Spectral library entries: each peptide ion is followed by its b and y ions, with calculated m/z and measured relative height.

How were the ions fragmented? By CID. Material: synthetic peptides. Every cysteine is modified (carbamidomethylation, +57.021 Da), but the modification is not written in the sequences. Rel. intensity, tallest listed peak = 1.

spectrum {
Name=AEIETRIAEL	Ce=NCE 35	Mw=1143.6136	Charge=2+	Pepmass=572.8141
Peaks
	201.087=0.110 "b2"
	261.145=0.100 "y2"
	314.171=0.070 "b3"
	332.182=0.060 "y3"
	407.227=0.030 "b7(2+)"
	442.745=0.090 "b8(2+)"
	443.214=0.060 "b4"
	445.266=0.090 "y4"
	472.774=0.220 "y8(2+)"
	507.267=1.000 "b9(2+)"
	537.295=0.020 "y9(2+)"
	544.261=0.040 "b5"
	601.367=0.050 "y5"
	700.362=0.170 "b6"
	702.414=0.120 "y6"
	813.446=0.240 "b7"
	831.457=0.150 "y7"
	884.484=0.450 "b8"
	944.541=0.180 "y8"
	1013.526=0.170 "b9"
}

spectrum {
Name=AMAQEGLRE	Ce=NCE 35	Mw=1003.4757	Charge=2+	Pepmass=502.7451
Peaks
	148.060=0.050 "y1"
	203.085=0.350 "b2"
	274.122=0.160 "b3"
	302.158=0.030 "y5(2+)"
	304.162=0.460 "y2"
	366.188=0.070 "y6(2+)"
	402.181=0.820 "b4"
	417.246=0.110 "y3"
	429.219=0.660 "b8(2+)"
	467.227=0.210 "y8(2+)"
	474.267=0.760 "y4"
	531.223=0.290 "b5"
	588.245=0.050 "b6"
	603.310=0.600 "y5"
	701.329=0.230 "b7"
	731.368=0.390 "y6"
	802.405=1.000 "y7"
	857.430=0.270 "b8"
}

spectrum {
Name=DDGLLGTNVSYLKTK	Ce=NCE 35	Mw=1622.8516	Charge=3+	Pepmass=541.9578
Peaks
	231.061=0.092 "b2"
	288.083=0.143 "b3"
	401.167=0.235 "b4"
	476.777=0.020 "y8(2+)"
	514.251=0.153 "b5"
	527.301=0.051 "y9(2+)"
	555.811=0.704 "y10(2+)"
	612.353=1.000 "y11(2+)"
	668.895=0.102 "y12(2+)"
	688.856=0.010 "b13(2+)"
	697.406=0.827 "y13(2+)"
	739.435=0.020 "y6"
	754.920=0.031 "y14(2+)"
}

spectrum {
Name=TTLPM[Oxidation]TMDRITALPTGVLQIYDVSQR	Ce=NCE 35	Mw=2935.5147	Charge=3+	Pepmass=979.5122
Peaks
	390.210=0.308 "y3"
	440.730=0.038 "y7(2+)"
	489.278=0.154 "y4"
	561.301=0.077 "y9(2+)"
	588.791=0.038 "b10(2+)"
	604.305=0.385 "y5"
	639.346=0.038 "y11(2+)"
	661.323=0.115 "b6"
	674.834=0.115 "b12(2+)"
	731.376=0.154 "b13(2+)"
	738.396=0.923 "y13(2+)"
	767.368=1.000 "y6"
	779.902=0.077 "b14(2+)"
	792.363=0.077 "b7"
	794.938=0.346 "y14(2+)"
	830.457=0.231 "y15(2+)"
	858.937=0.115 "b16(2+)"
	880.452=0.500 "y7"
	880.981=0.423 "y16(2+)"
	907.390=0.154 "b8"
	908.471=0.500 "b17(2+)"
	937.523=0.154 "y17(2+)"
	965.013=0.269 "b18(2+)"
	1008.511=0.654 "y8"
	1015.573=0.115 "y18(2+)"
	1029.042=0.461 "b19(2+)"
	1063.491=0.038 "b9"
	1073.087=0.115 "y19(2+)"
	1085.584=0.692 "b20(2+)"
	1121.595=0.577 "y9"
	1138.607=0.115 "y20(2+)"
	1167.116=0.192 "b21(2+)"
	1176.575=0.154 "b10"
	1189.131=0.154 "y21(2+)"
	1220.663=0.154 "y10"
	1224.629=0.115 "b22(2+)"
	1262.649=0.115 "y22(2+)"
	1274.163=0.461 "b23(2+)"
	1277.685=0.231 "y11"
	1311.175=0.692 "y23(2+)"
	1317.680=0.192 "b24(2+)"
	1348.660=0.231 "b12"
	1378.733=0.038 "y12"
	1381.709=0.154 "b25(2+)"
	1461.744=0.692 "b13"
	1475.785=0.692 "y13"
}

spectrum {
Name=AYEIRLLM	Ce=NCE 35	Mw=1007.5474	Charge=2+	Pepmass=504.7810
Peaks
	150.058=0.130 "y1"
	235.108=0.310 "b2"
	263.142=0.100 "y2"
	317.171=0.020 "b5(2+)"
	364.150=0.130 "b3"
	373.713=0.130 "b6(2+)"
	376.226=0.070 "y3"
	387.731=0.060 "y6(2+)"
	430.255=1.000 "b7(2+)"
	469.262=0.120 "y7(2+)"
	477.234=0.250 "b4"
	532.328=0.180 "y4"
	633.336=0.130 "b5"
	645.412=0.320 "y5"
	746.420=0.270 "b6"
	774.454=0.790 "y6"
	859.504=0.920 "b7"
}

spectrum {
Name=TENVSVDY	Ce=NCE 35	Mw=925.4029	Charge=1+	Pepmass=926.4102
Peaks
	297.108=0.057 "y2"
	345.140=0.170 "b3"
	396.177=0.019 "y3"
	444.209=0.453 "b4"
	483.209=0.094 "y4"
	531.241=0.226 "b5"
	582.277=0.094 "y5"
	630.309=0.924 "b6"
	696.320=0.208 "y6"
	745.336=1.000 "b7"
}

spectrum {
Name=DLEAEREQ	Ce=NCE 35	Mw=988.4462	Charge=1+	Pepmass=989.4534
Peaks
	429.198=0.020 "b4"
	432.220=0.070 "y3"
	558.241=0.020 "b5"
	632.300=0.260 "y5"
	714.342=0.100 "b6"
	761.342=0.030 "y6"
	843.384=0.220 "b7"
	874.427=1.000 "y7"
}

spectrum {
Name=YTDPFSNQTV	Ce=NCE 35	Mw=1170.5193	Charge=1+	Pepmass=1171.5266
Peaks
	461.235=0.020 "y4"
	477.198=0.010 "b4"
	548.267=0.060 "y5"
	624.266=0.130 "b5"
	711.298=0.120 "b6"
	792.389=1.000 "y7"
	825.341=0.370 "b7"
	907.416=0.390 "y8"
	953.400=0.850 "b8"
	1008.463=0.020 "y9"
	1054.448=0.870 "b9"
}

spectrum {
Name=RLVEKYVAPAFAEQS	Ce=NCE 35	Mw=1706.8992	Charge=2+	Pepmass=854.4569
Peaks
	369.261=0.040 "b3"
	434.188=0.010 "y4"
	498.303=0.110 "b4"
	564.332=0.020 "b10(2+)"
	581.257=0.050 "y5"
	626.398=0.160 "b5"
	637.866=0.090 "b11(2+)"
	652.294=0.050 "y6"
	670.330=0.020 "y12(2+)"
	673.385=0.090 "b12(2+)"
	719.864=0.070 "y13(2+)"
	737.906=0.180 "b13(2+)"
	749.346=0.570 "y7"
	789.462=0.110 "b6"
	801.936=0.640 "b14(2+)"
	820.384=0.290 "y8"
	888.530=0.480 "b7"
	919.452=0.020 "y9"
	959.567=1.000 "b8"
	1056.620=0.040 "b9"
	1082.515=0.040 "y10"
	1127.657=0.160 "b10"
	1210.610=0.050 "y11"
	1274.726=0.130 "b11"
	1339.653=0.010 "y12"
	1345.763=0.110 "b12"
	1474.805=0.110 "b13"
}

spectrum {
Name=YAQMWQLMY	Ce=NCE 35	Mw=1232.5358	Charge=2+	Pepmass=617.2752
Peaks
	182.081=0.160 "y1"
	235.108=0.020 "b2"
	313.122=0.230 "y2"
	363.166=0.160 "b3"
	426.206=0.380 "y3"
	494.207=0.210 "b4"
	554.264=1.000 "y4"
	680.286=1.000 "b5"
	740.344=0.320 "y5"
	808.345=0.650 "b6"
	871.384=0.090 "y6"
	921.429=0.530 "b7"
	1052.469=0.960 "b8"
}

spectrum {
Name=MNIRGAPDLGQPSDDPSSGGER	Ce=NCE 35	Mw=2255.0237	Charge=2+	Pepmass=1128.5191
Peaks
	515.276=0.021 "b4"
	643.334=0.011 "b6"
	644.774=0.011 "y13(2+)"
	689.321=1.000 "y7"
	804.348=0.161 "y8"
	855.414=0.333 "b8"
	968.498=0.011 "b9"
	1006.407=0.021 "y10"
	1025.520=0.011 "b10"
	1103.460=0.043 "y11"
	1153.578=0.021 "b11"
	1401.624=0.183 "y14"
	1452.690=0.161 "b14"
	1567.717=0.452 "b15"
}

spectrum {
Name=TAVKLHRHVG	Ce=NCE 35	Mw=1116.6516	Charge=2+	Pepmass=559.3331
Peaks
	173.092=0.020 "b2"
	272.160=0.030 "b3"
	312.167=0.030 "y3"
	359.709=0.030 "y6(2+)"
	400.255=0.040 "b4"
	423.756=0.200 "y7(2+)"
	468.268=0.170 "y4"
	472.283=0.290 "b8(2+)"
	473.291=0.370 "y8(2+)"
	508.809=0.030 "y9(2+)"
	513.340=0.180 "b5"
	521.817=1.000 "b9(2+)"
	605.327=0.380 "y5"
	650.398=0.090 "b6"
	718.411=0.340 "y6"
	806.500=0.090 "b7"
	846.506=0.120 "y7"
	943.558=0.020 "b8"
	945.574=0.010 "y8"
}

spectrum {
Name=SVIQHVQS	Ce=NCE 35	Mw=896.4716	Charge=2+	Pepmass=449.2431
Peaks
	187.108=0.330 "b2"
	234.108=0.120 "y2"
	300.192=0.090 "b3"
	333.177=0.020 "y3"
	356.193=0.380 "y6(2+)"
	396.722=1.000 "b7(2+)"
	405.727=0.040 "y7(2+)"
	428.250=0.060 "b4"
	470.236=0.110 "y4"
	565.309=0.040 "b5"
	598.294=0.200 "y5"
	664.378=0.220 "b6"
	711.378=0.800 "y6"
	792.436=0.140 "b7"
}

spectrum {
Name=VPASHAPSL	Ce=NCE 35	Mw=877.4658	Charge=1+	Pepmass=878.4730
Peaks
	316.187=0.020 "y3"
	387.224=0.020 "y4"
	492.257=0.110 "b5"
	524.283=0.050 "y5"
	563.294=1.000 "b6"
	611.315=0.070 "y6"
	660.346=0.020 "b7"
	682.352=0.050 "y7"
	747.378=0.050 "b8"
	779.405=0.050 "y8"
}